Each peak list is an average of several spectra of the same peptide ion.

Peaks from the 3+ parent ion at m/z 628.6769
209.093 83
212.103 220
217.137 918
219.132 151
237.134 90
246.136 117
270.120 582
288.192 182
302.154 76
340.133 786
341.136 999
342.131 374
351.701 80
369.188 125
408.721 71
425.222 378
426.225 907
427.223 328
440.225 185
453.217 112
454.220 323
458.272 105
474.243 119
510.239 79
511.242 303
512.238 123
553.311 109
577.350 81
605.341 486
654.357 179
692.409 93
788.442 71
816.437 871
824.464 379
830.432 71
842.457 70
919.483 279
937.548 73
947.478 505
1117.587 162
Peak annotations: y2 +HN 270.120, y3 +V 369.188, y4 +A 440.225, y5 +I 553.311, y6 +T 654.357, y8 +GL 824.464, y9 +I 937.548, b4 458.272, b5 +F 605.341, b6²⁺ +P 351.701, b7 +N 816.437, b7²⁺ 408.721, b8 +M 947.478, b8²⁺ 474.243, b10 +IG 1117.587, y4-NH3²⁺ 212.103, a5 577.350, a7 788.442, a8 919.483, int(MIG) 302.154
Call: RSTIFPNMIGLTIAVHN
Confidence in the match: very high, 99%
PTMs: none | Molecular formula: C84H138N24O23S | Calculated mass: 1883.0087 Da | Intensity explained: 42% | Source protein: Small ribosomal subunit protein uS19 (rpsS, P0A7U3) | Residues: 37-53

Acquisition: The sample was prepared from Escherichia coli. MS/MS fragmentation: HCD.